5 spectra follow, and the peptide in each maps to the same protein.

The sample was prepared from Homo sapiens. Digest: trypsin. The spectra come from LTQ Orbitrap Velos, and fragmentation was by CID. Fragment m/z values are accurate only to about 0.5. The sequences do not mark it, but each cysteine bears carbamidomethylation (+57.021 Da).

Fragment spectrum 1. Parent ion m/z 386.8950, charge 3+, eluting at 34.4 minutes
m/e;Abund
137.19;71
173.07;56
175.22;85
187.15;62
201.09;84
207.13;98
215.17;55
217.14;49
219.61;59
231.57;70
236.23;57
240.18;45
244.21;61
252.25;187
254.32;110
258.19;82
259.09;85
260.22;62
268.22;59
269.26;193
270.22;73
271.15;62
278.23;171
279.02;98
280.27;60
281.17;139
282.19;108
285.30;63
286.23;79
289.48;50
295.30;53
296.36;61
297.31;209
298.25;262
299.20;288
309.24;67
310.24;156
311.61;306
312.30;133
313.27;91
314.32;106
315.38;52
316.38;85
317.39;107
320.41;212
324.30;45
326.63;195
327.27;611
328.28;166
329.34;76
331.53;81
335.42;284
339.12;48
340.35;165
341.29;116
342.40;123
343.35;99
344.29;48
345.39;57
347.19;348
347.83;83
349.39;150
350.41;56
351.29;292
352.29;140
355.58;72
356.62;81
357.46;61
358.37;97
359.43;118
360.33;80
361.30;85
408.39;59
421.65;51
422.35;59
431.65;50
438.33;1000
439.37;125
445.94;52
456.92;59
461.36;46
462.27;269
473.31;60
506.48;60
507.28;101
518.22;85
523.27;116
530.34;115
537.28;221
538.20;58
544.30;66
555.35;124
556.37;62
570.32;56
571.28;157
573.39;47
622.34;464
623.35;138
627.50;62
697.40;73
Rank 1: VK(+8.01)GDVDVSVPK(+8.01) (0.99)
Ion assignments: 252.25 y2+; 351.29 y3+; 438.33 y4+; 537.28 y5+; 269.26 y5++; 326.63 y6++; 462.27 y9++; 530.34 y10++; 236.23 b2+; 507.28 b5+; 254.32 b5++; 622.34 b6+; 311.61 b6++; 361.30 b7++; 137.19 y1-H2O+; 439.37 y4+ isotope; 538.20 y5+ isotope; 623.35 b6+ isotope

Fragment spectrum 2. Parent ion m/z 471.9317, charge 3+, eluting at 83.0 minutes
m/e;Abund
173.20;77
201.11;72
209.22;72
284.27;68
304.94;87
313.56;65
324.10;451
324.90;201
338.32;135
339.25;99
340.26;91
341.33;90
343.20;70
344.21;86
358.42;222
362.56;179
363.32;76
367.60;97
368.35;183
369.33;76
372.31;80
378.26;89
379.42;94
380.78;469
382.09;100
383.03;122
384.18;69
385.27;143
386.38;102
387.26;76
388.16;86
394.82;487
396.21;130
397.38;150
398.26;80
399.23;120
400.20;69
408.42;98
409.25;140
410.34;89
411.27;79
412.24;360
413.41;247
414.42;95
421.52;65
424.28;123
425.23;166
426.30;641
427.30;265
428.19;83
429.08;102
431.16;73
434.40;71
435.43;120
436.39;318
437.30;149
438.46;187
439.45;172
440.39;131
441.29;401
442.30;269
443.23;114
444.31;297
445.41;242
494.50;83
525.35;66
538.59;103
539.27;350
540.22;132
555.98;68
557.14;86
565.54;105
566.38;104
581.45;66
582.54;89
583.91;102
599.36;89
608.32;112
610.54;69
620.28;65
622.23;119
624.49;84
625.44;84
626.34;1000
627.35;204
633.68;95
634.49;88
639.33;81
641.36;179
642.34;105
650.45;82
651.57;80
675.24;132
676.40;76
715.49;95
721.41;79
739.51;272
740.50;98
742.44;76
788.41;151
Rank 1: FK(+8.01)M(+15.99)PFLSISSPK(+8.01) (0.99)
Ion assignments: 339.25 y3+; 426.30 y4+; 539.27 y5+; 626.34 y6+; 739.51 y7+; 284.27 b2+; 431.16 b3+; 675.24 b5+; 338.32 b5++; 788.41 b6+; 394.82 b6++; 438.46 b7++; 409.25 y4-NH3+; 721.41 y7-H2O+; 540.22 y5+ isotope; 627.35 y6+ isotope; 676.40 b5+ isotope; 740.50 y7+ isotope

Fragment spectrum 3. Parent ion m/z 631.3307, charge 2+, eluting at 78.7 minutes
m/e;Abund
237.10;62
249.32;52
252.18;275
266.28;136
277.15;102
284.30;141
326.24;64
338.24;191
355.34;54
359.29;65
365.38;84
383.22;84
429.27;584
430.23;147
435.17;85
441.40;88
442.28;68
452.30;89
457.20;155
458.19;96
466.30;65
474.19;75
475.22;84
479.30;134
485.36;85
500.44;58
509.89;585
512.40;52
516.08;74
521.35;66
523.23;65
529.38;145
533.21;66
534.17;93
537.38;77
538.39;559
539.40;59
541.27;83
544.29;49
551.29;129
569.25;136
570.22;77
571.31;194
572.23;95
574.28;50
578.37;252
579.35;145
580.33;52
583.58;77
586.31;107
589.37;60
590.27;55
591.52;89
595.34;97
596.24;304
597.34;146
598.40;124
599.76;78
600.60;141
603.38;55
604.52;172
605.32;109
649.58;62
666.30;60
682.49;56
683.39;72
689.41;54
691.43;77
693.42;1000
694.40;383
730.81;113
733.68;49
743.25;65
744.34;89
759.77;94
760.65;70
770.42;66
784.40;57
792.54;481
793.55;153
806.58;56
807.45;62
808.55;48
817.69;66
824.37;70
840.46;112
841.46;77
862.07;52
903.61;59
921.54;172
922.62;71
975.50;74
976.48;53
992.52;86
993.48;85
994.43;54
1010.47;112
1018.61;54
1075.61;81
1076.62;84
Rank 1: GEGPEVDVNLPK(+8.01) (0.99)
Ion assignments: 252.18 y2+; 365.38 y3+; 479.30 y4+; 578.37 y5+; 693.42 y6+; 792.54 y7+; 921.54 y8+; 1018.61 y9+; 509.89 y9++; 1075.61 y10+; 538.39 y10++; 569.25 b6+; 1010.47 b10+; 551.29 b6-H2O+; 666.30 b7-H2O+; 992.52 b10-H2O+; 541.27 a6+; 452.30 b5-H2O+ or y8-H2O++; 694.40 y6+ isotope; 793.55 y7+ isotope; 922.62 y8+ isotope

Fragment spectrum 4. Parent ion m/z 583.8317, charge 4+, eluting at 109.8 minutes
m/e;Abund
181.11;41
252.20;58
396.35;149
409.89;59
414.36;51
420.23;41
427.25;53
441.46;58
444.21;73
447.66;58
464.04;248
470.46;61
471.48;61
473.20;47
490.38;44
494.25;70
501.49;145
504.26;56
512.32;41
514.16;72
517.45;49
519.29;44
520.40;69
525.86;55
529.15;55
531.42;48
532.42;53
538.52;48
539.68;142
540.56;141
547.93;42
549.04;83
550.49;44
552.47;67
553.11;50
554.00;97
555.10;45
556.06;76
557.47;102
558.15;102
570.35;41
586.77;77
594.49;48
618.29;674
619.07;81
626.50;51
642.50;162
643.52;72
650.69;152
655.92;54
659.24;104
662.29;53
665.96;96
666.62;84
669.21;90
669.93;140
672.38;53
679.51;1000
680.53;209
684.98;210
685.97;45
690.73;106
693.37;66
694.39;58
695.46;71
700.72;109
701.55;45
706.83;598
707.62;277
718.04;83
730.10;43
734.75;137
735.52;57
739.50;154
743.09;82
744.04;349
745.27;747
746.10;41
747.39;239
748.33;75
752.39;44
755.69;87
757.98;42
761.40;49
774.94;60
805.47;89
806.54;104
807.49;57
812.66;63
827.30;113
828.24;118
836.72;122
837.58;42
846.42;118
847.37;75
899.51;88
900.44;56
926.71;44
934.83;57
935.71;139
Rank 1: VDIK(+8.01)APDVEGQGLDWSLK(+8.01)IPK(+8.01) (0.99)
Ion assignments: 252.20 y2+; 501.49 y4+; 679.51 y12++; 744.04 y13++; 899.51 y16++; 669.21 y18+++; 706.83 y19+++; 745.27 y20+++; 747.39 b7+; 846.42 b8+; 665.96 b13++; 748.33 b7+ isotope; 847.37 b8+ isotope

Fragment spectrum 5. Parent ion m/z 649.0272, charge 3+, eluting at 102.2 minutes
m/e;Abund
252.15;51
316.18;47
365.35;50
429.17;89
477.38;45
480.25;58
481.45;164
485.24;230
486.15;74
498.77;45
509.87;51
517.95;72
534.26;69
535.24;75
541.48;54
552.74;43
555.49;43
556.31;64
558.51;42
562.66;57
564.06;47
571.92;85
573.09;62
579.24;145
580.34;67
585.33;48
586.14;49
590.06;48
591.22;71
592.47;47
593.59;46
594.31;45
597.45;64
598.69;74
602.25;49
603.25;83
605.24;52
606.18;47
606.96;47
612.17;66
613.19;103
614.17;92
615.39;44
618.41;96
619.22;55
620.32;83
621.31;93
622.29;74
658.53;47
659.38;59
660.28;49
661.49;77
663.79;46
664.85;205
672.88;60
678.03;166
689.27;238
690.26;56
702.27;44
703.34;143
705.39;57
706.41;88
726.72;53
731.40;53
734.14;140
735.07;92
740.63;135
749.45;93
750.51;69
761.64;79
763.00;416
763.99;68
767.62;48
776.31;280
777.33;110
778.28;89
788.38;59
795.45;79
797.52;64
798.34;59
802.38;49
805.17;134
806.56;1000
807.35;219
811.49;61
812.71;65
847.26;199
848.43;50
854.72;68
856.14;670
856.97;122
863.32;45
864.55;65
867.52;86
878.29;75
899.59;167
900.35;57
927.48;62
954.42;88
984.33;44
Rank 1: FSVSGLK(+8.01)AEGPDVAVDLPK(+8.01) (0.99)
Ion assignments: 252.15 y2+; 365.35 y3+; 480.25 y4+; 579.24 y5+; 749.45 y7+; 864.55 y8+; 481.45 y9++; 678.03 y13++; 763.00 y15++; 806.56 y16++; 856.14 y17++; 899.59 y18++; 591.22 b6+; 927.48 b9+; 580.34 y5+ isotope

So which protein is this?
Neuroblast differentiation-associated protein AHNAK (AHNAK, Q09666).